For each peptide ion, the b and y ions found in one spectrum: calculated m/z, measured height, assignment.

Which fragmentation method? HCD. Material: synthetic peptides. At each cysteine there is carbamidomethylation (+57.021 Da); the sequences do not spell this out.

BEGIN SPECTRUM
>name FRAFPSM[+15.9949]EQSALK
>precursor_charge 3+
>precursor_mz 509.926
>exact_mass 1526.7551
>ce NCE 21
m/z        Intensity  assignment
================================
147.1128   18         y(1)
260.1969   9          y(2)
261.6448   5          b(4)^2+
273.6659   2          y(5)^2+
304.1768   3          b(2)
310.1712   38         b(5)^2+
331.2340   6          y(3)
338.1872   5          y(6)^2+
353.6872   26         b(6)^2+
375.2139   3          b(3)
411.7049   42         y(7)^2+
418.2660   26         y(4)
427.2049   30         b(7)^2+
491.7262   23         b(8)^2+
503.7473   75         y(9)^2+
522.2823   100        b(4)
546.3246   32         y(5)
555.7555   9          b(9)^2+
577.2816   1          y(10)^2+
599.2715   7          b(10)^2+
612.8001   1          y(11)^2+
619.3351   3          b(5)
634.7900   9          b(11)^2+
675.3672   95         y(6)
690.8506   1          y(12)^2+
691.3321   10         b(12)^2+
706.3671   33         b(6)
822.4026   37         y(7)
853.4025   9          b(7)
909.4346   13         y(8)
982.4451   3          b(8)
1006.4874  2          y(9)
1268.5729  1          b(11)
END SPECTRUM

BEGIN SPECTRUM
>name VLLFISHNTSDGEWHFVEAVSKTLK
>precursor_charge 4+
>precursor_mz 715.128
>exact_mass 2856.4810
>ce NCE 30
m/z        Intensity  assignment
================================
147.1128   11         y(1)
213.1598   70         b(2)
326.2438   14         b(3)
361.2445   4          y(3)
629.8613   10         y(11)^2+
675.4399   5          y(6)
683.3409   5          y(18)^3+
707.3541   5          b(13)^2+
722.9010   6          y(12)^2+
729.0273   9          y(19)^3+
758.0380   18         y(20)^3+
790.3902   8          b(21)^3+
795.7326   26         y(21)^3+
815.9330   11         y(14)^2+
844.7554   63         y(22)^3+
873.4465   21         y(15)^2+
875.5197   10         y(8)
882.4501   100        y(23)^3+
916.9625   14         y(16)^2+
920.1448   17         y(24)^3+
967.4863   11         y(17)^2+
974.5881   9          y(9)
1024.5078  13         y(18)^2+
1093.0372  7          y(19)^2+
1121.6565  9          y(10)
1136.5532  14         y(20)^2+
END SPECTRUM

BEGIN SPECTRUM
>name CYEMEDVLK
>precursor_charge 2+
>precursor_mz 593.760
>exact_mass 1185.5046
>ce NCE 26
m/z        Intensity  assignment
================================
147.1128   15         y(1)
260.1969   11         y(2)
324.1013   29         b(2)
359.2653   6          y(3)
453.1439   23         b(3)
474.2922   7          y(4)
584.1843   1          b(4)
603.3348   19         y(5)
713.2269   1          b(5)
734.3753   45         y(6)
828.2538   4          b(6)
863.4179   100        y(7)
927.3223   1          b(7)
1026.4812  14         y(8)
END SPECTRUM

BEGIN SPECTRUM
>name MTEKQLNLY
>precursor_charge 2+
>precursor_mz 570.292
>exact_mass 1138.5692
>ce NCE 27
m/z        Intensity  assignment
================================
182.0812   96         y(1)
233.0954   25         b(2)
295.1652   50         y(2)
362.1380   6          b(3)
409.2082   9          y(3)
423.2129   42         b(7)^2+
479.7549   19         b(8)^2+
490.2330   5          b(4)
618.2916   12         b(5)
650.3508   3          y(5)
731.3756   33         b(6)
778.4457   11         y(6)
845.4186   100        b(7)
907.4883   29         y(7)
958.5026   35         b(8)
1008.5360  25         y(8)
END SPECTRUM

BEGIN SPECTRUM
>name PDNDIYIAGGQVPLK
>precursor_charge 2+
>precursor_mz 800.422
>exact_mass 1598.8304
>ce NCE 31
m/z        Intensity  assignment
================================
147.1128   32         y(1)
213.0870   21         b(2)
260.1969   7          y(2)
327.1299   22         b(3)
357.2496   74         y(3)
442.1569   100        b(4)
456.3181   10         y(4)
555.2409   33         b(5)
641.3981   7          y(6)
698.4196   38         y(7)
718.3043   24         b(6)
769.4567   63         y(8)
831.3883   12         b(7)
882.5407   34         y(9)
1045.6040  72         y(10)
1158.6881  12         y(11)
1502.7849  9          y(14)
END SPECTRUM

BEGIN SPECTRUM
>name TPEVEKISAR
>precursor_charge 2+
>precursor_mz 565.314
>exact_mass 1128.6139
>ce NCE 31
m/z        Intensity  assignment
================================
175.1190   7          y(1)
199.1077   19         b(2)
246.1561   2          y(2)
287.6872   1          y(5)^2+
328.1503   23         b(3)
333.1881   13         y(3)
399.2238   6          b(7)^2+
401.7427   6          y(7)^2+
427.2187   9          b(4)
446.2722   18         y(4)
466.2640   19         y(8)^2+
514.7904   100        y(9)^2+
574.3671   24         y(5)
684.3563   3          b(6)
703.4097   51         y(6)
797.4404   2          b(7)
802.4781   39         y(7)
931.5208   38         y(8)
955.5095   1          b(9)
1028.5735  5          y(9)
END SPECTRUM

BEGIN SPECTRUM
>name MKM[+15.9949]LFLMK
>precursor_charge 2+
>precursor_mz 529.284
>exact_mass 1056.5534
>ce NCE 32
m/z        Intensity  assignment
================================
147.1128   64         y(1)
260.1427   49         b(2)
278.1533   54         y(2)
334.1689   1          b(5)^2+
390.7110   1          b(6)^2+
391.2374   29         y(3)
407.1781   13         b(3)
463.7637   68         y(7)^2+
520.2622   9          b(4)
538.3058   29         y(4)
651.3898   39         y(5)
667.3306   13         b(5)
780.4147   27         b(6)
798.4252   100        y(6)
911.4551   8          b(7)
926.5202   23         y(7)
END SPECTRUM

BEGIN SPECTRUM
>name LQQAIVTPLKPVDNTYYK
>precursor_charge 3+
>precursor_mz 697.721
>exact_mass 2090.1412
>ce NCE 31
m/z        Intensity  assignment
================================
147.1128   21         y(1)
242.1499   100        b(2)
310.1761   28         y(2)
370.2085   24         b(3)
441.2456   14         b(4)
473.2395   9          y(3)
500.2427   13         y(8)^2+
554.3297   5          b(5)
564.2902   15         y(9)^2+
574.2871   4          y(4)
669.3586   47         y(11)^2+
688.3301   14         y(5)
719.8824   40         y(12)^2+
769.4167   29         y(13)^2+
803.3570   9          y(6)
825.9587   30         y(14)^2+
861.4772   61         y(15)^2+
902.4254   5          y(7)
925.5065   98         y(16)^2+
989.5358   10         y(17)^2+
999.4782   85         y(8)
1127.5731  8          y(9)
1337.7100  38         y(11)
1438.7577  15         y(12)
1537.8260  6          y(13)
END SPECTRUM

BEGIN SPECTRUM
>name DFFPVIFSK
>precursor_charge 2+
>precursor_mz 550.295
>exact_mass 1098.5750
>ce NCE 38
m/z        Intensity  assignment
================================
147.1128   24         y(1)
234.1448   41         y(2)
263.1026   81         b(2)
345.7129   48         y(6)^2+
381.2133   84         y(3)
494.2973   60         y(4)
593.3657   32         y(5)
690.4185   100        y(6)
837.4869   25         y(7)
END SPECTRUM

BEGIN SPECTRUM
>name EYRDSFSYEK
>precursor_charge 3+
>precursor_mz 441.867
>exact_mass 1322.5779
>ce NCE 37
m/z        Intensity  assignment
================================
147.1128   75         y(1)
276.1554   66         y(2)
293.1132   14         b(2)
439.2187   43         y(3)
449.2143   10         b(3)
516.2433   2          y(8)^2+
526.2507   100        y(4)
564.2413   15         b(4)
651.2733   17         b(5)
673.3192   8          y(5)
798.3417   3          b(6)
885.3737   2          b(7)
END SPECTRUM

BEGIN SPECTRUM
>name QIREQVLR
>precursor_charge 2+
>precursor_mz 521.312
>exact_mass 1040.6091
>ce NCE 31
m/z        Intensity  assignment
================================
175.1190   100        y(1)
288.2030   13         y(2)
328.1797   4          b(5)^2+
377.7140   4          b(6)^2+
387.2714   11         y(3)
398.2510   4          b(3)
400.7405   4          y(6)^2+
457.2825   5          y(7)^2+
515.3300   26         y(4)
527.2936   11         b(4)
644.3726   26         y(5)
655.3522   18         b(5)
754.4206   38         b(6)
867.5047   78         b(7)
END SPECTRUM

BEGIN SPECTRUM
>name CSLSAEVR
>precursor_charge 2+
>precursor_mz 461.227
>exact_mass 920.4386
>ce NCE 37
m/z        Intensity  assignment
================================
175.1190   52         y(1)
248.0699   24         b(2)
274.1874   66         y(2)
361.1540   5          b(3)
403.2299   10         y(3)
474.2671   22         y(4)
561.2991   100        y(5)
674.3832   59         y(6)
761.4152   35         y(7)
END SPECTRUM

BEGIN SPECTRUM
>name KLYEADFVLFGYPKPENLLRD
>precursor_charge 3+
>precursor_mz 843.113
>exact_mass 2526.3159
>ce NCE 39
m/z        Intensity  assignment
================================
134.0448   2          y(1)
242.1863   9          b(2)
290.1459   9          y(2)
403.2299   7          y(3)
405.2496   5          b(3)
428.7298   7          y(7)^2+
434.2160   3          b(7)^2+
483.7502   2          b(8)^2+
492.7773   5          y(8)^2+
516.3140   6          y(4)
541.3036   5          y(9)^2+
605.3293   4          b(5)
622.8353   2          y(10)^2+
630.3569   26         y(5)
720.3563   11         b(6)
724.8802   3          y(12)^2+
759.3995   9          y(6)
781.4223   2          y(13)^2+
856.4523   100        y(7)
867.4247   14         b(7)
966.4931   15         b(8)
984.5472   12         y(8)
1079.5771  7          b(9)
1081.6000  65         y(9)
1244.6633  5          y(10)
1283.6670  2          b(11)
1301.6848  19         y(11)
1448.7533  4          y(12)
END SPECTRUM

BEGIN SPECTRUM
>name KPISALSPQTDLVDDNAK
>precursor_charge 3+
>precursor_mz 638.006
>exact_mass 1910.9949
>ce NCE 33
m/z        Intensity  assignment
================================
147.1128   8          y(1)
218.1499   8          y(2)
226.1550   6          b(2)
331.1612   1          y(6)^2+
332.1928   15         y(3)
339.2391   10         b(3)
349.2158   3          b(7)^2+
397.7422   3          b(8)^2+
426.2711   7          b(4)
447.2198   23         y(4)
461.7715   3          b(9)^2+
497.3082   12         b(5)
512.2953   3          b(10)^2+
562.2467   53         y(5)
569.8088   4          b(11)^2+
608.2962   16         y(11)^2+
610.3923   34         b(6)
661.3151   66         y(6)
697.4243   100        b(7)
774.3992   33         y(7)
794.4771   4          b(8)
889.4261   31         y(8)
922.5356   12         b(9)
990.4738   42         y(9)
1118.5323  4          y(10)
1138.6102  10         b(11)
1215.5852  1          y(11)
END SPECTRUM